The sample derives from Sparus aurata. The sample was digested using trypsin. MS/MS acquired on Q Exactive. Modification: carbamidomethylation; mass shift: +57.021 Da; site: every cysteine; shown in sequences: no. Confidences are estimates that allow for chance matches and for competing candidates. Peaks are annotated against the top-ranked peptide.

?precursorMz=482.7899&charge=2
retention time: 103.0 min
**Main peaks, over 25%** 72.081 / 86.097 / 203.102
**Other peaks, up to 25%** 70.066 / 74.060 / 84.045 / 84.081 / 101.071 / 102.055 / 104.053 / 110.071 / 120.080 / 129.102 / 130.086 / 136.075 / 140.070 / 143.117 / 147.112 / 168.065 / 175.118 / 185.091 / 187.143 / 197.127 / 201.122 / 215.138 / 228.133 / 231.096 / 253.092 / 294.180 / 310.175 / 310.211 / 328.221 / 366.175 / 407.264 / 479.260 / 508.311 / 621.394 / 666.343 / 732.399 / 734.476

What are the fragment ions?
a1+ = 74.060, imm(E-H2O) = 84.045, imm(K-NH3) = 84.081, imm(L/I) = 86.097, imm(E) = 102.055, imm(F) = 120.080, y1-H2O+ = 129.102, y1-NH3+ = 130.086, y1+ = 147.112, LT-CO internal = 187.143, LT-H2O internal = 197.127, a2+ = 203.102, LT internal = 215.138, b2+ = 231.096, y2+ = 294.180, ILT-H2O internal = 310.211, ILT internal = 328.221, y3+ = 407.264, y4+ = 508.311, y5+ = 621.394, y6+ = 734.476

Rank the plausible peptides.
TEILTIFK, probability 99%

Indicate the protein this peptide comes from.
ADP-ribosylation factor GTPase-activating protein 2 (ARFGAP2, A0A671XEL3), residues 8 to 15.